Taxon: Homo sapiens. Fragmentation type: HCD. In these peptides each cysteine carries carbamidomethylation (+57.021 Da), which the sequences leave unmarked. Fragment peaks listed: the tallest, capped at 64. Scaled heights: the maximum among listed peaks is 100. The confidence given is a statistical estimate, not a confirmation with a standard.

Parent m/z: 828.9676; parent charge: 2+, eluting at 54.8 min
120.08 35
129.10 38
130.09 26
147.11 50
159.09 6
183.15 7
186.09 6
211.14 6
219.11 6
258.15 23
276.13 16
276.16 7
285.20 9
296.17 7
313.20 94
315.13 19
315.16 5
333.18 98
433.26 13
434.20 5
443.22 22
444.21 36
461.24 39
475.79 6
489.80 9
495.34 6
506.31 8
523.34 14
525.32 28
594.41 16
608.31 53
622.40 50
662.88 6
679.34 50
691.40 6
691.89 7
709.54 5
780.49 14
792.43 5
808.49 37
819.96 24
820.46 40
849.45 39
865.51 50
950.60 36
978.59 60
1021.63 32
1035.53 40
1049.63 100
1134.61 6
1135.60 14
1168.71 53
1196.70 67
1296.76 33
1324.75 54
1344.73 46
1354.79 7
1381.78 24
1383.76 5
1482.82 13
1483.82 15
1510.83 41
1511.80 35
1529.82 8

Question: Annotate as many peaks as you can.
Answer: y1 147.11 | y2 276.16 | y3 333.18 | y4 461.24 | y5 608.31 | y6 679.34 | y7 792.43 | y8 849.45 | y9 1035.53 | y10 1134.61 | y12 1344.73 | b3 313.20 | b5 523.34 | b6 622.40 | b7 808.49 | b8 865.51 | b8(2+) 433.26 | b9 978.59 | b9(2+) 489.80 | b10 1049.63 | b10(2+) 525.32 | b11 1196.70 | b12 1324.75 | b12(2+) 662.88 | b13 1381.78 | b13(2+) 691.40 | b14 1510.83 | y1-17 130.09 | y2-18 258.15 | y3-18 315.16 | y4-18 443.22 | y4-17 444.21 | y13-18 1482.82 | y13-17 1483.82 | b3-17 296.17 | b5-17 506.31 | a2 129.10 | a3 285.20 | a5 495.34 | a6 594.41 | a7 780.49 | a9 950.60 | a10 1021.63 | a11 1168.71 | a12 1296.76 | prec-18(2+) 819.96 | prec-17(2+) 820.46 | internal PI-28 183.15 | internal QG 186.09 | internal PI 211.14 | internal AF 219.11 | internal FQ 276.13 | internal QGE 315.13 | immonium F 120.08 | immonium W 159.09

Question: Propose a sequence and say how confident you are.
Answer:
1. VGRPIVWGLAFQGEK: very high

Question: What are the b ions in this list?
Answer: b3, b5, b6, b7, b8, b9, b10, b11, b12, b13 and b14.

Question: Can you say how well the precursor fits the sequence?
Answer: The m/z should be 828.9647 in theory, so the error is +3.6 ppm.

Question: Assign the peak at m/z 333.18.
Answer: It is y3 at m/z 333.18: the last 3 residues (GEK), charge 1+.

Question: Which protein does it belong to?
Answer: 2-Hydroxyacid oxidase 1 (HAO1, Q9UJM8), residues 313 to 327.